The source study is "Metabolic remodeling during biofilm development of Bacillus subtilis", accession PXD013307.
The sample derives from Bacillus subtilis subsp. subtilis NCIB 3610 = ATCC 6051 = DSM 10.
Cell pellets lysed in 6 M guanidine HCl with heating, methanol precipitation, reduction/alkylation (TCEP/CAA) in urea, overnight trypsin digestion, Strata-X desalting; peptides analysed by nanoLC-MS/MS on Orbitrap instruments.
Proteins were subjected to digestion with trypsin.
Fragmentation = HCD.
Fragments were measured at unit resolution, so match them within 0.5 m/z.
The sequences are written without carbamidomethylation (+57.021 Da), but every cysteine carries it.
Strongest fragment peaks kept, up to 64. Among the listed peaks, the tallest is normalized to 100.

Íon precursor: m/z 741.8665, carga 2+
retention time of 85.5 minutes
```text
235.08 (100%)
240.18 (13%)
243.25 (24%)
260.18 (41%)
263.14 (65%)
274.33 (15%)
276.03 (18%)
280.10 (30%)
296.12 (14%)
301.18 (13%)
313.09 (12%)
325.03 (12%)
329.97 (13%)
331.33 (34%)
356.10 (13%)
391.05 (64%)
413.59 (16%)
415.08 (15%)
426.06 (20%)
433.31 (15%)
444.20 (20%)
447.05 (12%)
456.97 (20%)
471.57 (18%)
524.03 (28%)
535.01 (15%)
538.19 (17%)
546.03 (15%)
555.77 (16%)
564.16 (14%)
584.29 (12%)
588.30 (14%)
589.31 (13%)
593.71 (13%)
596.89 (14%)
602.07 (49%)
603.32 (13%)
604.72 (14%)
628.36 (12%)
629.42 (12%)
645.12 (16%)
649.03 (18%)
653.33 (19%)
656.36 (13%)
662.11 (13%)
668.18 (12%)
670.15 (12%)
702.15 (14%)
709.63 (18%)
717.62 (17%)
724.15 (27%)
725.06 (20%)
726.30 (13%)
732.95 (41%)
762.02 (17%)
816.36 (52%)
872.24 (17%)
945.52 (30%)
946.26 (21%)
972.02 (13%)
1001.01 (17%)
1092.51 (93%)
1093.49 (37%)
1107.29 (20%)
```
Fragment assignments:
y2 +IK	260.18
y3 +A	331.33
y4 +L	444.20
y6 +GS	588.30
y8 +NN	816.36
y9 +E	945.52
y10 +F	1092.51
b2 +DF	263.14
b3 +Q	391.05
b4 +F	538.19
y3-H2O	313.09
a2	235.08
precursor-H2O^2	732.95
y10 13C	1093.49
Rank 1: DFQFENNGSLAIK
Match confidence: secure, 99%
Calculated monoisotopic mass: 1481.7151 Da
Precursor mass error: +2.3 ppm
Matched intensity: 43%
From protein: Major biofilm matrix component (tasA, P54507)
Organism: Bacillus subtilis
Precursor neutral mass: 1481.718 Da
Residues the ladder does not order: D1-F2, G8-S9, I12-K13